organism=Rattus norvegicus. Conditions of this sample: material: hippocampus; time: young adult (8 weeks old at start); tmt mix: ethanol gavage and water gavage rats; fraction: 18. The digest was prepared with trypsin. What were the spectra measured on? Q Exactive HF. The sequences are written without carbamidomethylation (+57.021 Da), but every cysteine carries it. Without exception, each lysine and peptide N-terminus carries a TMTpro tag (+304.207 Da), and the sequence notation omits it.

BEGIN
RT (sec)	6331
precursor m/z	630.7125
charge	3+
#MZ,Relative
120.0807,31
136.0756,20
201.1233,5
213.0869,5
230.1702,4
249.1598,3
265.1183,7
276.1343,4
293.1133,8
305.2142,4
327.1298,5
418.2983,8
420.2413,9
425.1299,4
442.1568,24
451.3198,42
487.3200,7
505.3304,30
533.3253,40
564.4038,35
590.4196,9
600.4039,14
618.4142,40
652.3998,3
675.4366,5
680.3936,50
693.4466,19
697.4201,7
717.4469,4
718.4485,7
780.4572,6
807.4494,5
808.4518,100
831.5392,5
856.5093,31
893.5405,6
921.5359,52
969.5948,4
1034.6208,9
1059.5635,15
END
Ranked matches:
- DLFQLIYELK, 0.99
Error: -0.1 ppm | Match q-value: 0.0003 | Protein: Disabled homolog 1 (Dab1, Q8CJH2) | Residues: 156-165 | Protein's organism: Rattus norvegicus | Measured neutral mass: 1889.116 Da
Peaks accounted for: 120.08 = F immonium; 136.08 = Y immonium; 265.12 = internal-YE-CO; 276.13 = internal-FQ; 293.11 = internal-YE; 305.21 = whole tag; 420.24 = b(1)+; 451.32 = y(1)+; 505.33 = a(2)+; 533.33 = b(2)+; 564.40 = y(2)+; 652.40 = a(3)+; 675.44 = y(3)-H2O+; 680.39 = b(3)+; 693.45 = y(3)+; 780.46 = a(4)+; 808.45 = b(4)+; 856.51 = y(4)+; 893.54 = a(5)+; 921.54 = b(5)+; 969.59 = y(5)+; 1034.62 = b(6)+